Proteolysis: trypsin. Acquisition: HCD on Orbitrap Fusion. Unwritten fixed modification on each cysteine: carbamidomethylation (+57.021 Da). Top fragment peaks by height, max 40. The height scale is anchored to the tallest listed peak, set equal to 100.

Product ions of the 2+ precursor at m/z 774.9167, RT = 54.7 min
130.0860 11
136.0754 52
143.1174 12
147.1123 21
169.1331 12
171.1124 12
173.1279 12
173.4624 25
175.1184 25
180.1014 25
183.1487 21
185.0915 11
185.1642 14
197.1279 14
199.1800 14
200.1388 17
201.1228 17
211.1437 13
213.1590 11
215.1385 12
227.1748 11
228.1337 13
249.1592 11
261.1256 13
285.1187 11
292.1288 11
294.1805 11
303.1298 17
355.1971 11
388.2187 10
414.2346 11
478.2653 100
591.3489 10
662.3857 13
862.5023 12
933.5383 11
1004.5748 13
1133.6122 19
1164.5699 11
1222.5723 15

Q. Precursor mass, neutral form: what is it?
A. 1547.819 Da, which is the difference m/z − 1.00728 multiplied by 2.

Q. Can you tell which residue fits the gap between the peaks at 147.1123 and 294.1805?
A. Taking the difference yields 147.0682, in agreement with phenylalanine (F), residue mass 147.0684.

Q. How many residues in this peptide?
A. The peptide has 15 residues.

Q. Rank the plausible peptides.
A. STNIEAATVAIPSFK
Chance of being right: 99%

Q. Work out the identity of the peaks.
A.
ion	m/z
y1	147.1123
y2	294.1805
y4	478.2653
y5	591.3489
y6	662.3857
y8	862.5023
y9	933.5383
y10	1004.5748
y11	1133.6122
b3	303.1298
y1-NH3	130.0860
b3-H2O	285.1187